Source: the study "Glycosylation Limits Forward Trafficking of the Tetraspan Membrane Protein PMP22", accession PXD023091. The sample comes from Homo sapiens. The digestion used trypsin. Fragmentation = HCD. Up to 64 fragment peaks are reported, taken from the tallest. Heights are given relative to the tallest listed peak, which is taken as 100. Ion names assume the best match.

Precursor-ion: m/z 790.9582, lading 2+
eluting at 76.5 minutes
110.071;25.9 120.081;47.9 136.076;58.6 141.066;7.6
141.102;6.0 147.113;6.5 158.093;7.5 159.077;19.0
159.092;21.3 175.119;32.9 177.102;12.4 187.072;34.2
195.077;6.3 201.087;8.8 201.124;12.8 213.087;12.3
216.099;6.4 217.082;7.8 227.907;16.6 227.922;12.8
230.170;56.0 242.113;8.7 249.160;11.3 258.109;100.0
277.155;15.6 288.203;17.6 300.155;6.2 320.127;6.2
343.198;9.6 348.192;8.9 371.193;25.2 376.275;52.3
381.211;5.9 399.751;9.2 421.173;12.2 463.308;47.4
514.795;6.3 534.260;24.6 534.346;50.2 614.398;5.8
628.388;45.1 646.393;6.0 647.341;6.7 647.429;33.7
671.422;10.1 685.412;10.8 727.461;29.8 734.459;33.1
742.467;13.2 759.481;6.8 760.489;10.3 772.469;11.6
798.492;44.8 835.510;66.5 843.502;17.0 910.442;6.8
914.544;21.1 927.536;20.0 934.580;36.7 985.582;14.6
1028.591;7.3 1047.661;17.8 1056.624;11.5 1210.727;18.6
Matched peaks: b3 (258.109), y6 (835.510), immonium Y (136.076), whole tag (230.170), y1 (376.275), y3 (534.346), y2 (463.308), y7 (934.580), b2 (187.072), y4 (647.429), y5 (734.459), b4 (371.193), b5 (534.260), a2 (159.077), y9 (1210.727), y8 (1047.661), IY internal (277.155), VT internal (201.124), IY-CO internal (249.160), a4 (343.198), AIY internal (348.192), b6 (647.341)
Shortlist:
  DAAIYLVTSLASK[+229.1629] (99%)
Molecular formula: C69[13C]4H122N15[15N]O22
Calculated monoisotopic mass: 1579.9024 Da
Precursor mass error: -0.4 ppm
Share of listed intensity explained: 55%
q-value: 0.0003
Protein: Exportin-2 (CSE1L, P55060)
Taxon: Homo sapiens
Observed mass: 1579.902 Da
Order not shown by the fragments: D1-A2